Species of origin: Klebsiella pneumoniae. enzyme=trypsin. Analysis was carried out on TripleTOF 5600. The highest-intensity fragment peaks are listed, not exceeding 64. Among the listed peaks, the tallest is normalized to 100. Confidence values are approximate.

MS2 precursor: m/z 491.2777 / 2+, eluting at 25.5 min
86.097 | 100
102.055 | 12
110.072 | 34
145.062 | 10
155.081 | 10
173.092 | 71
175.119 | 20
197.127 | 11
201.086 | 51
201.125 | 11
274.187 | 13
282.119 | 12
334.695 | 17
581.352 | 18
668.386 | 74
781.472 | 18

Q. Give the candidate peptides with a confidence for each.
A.
  AEISGHIVR, probability 99%

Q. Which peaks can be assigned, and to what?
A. 86.097 imm L/I, 102.055 imm E, 110.072 imm H, 145.062 int. SG, 173.092 a2, 175.119 y1, 201.086 b2, 201.125 int. IS, 274.187 y2, 282.119 int. SGH, 334.695 y6^2, 581.352 y5, 668.386 y6, 781.472 y7

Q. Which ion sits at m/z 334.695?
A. The annotation at m/z 334.695 is y6^2, which stands for the last 6 residues (SGHIVR), charge 2+.

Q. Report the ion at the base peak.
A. The ion observed at m/z 86.097 is imm L/I. It represents the immonium ion of leucine or isoleucine.

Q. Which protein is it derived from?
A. Biotin carboxyl carrier protein of acetyl-CoA carboxylase (accB, A0A4P0YHA7), residues 75 to 83; number of other genes with the same peptide: 1.